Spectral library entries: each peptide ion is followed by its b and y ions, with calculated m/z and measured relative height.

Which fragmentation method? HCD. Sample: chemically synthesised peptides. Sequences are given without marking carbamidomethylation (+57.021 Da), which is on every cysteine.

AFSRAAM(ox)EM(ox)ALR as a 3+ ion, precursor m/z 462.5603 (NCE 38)
175.119:999 y1+
219.113:164 b2+
288.203:286 y2+
359.240:588 y3+
506.276:207 y4+
533.283:276 b5+
584.284:164 y10++
604.320:380 b6+
635.318:135 y5+
751.356:52 b7+
880.398:57 b8+

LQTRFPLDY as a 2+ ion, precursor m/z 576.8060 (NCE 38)
182.081:974 y1+
242.150:356 b2+
250.153:51 b4++
297.108:493 y2+
323.687:106 b5++
343.198:42 b3+
372.214:56 b6++
410.192:21 y3+
499.299:648 b4+
507.245:188 y4+
646.367:727 b5+
654.313:87 y5+
743.420:185 b6+
856.504:417 b7+
911.462:999 y7+
971.531:695 b8+
1039.521:243 y8+

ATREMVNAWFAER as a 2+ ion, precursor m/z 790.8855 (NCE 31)
173.092:86 b2+
175.119:999 y1+
304.162:80 y2+
329.193:268 b3+
375.199:93 y3+
458.236:99 b4+
522.267:93 y4+
755.367:95 y12++
779.383:270 y6+
802.388:97 b7+
873.425:274 b8+
893.426:455 y7+
992.495:353 y8+
1059.504:341 b9+
1123.535:326 y9+
1206.572:341 b10+
1252.578:480 y10+
1277.609:243 b11+
1406.652:443 b12+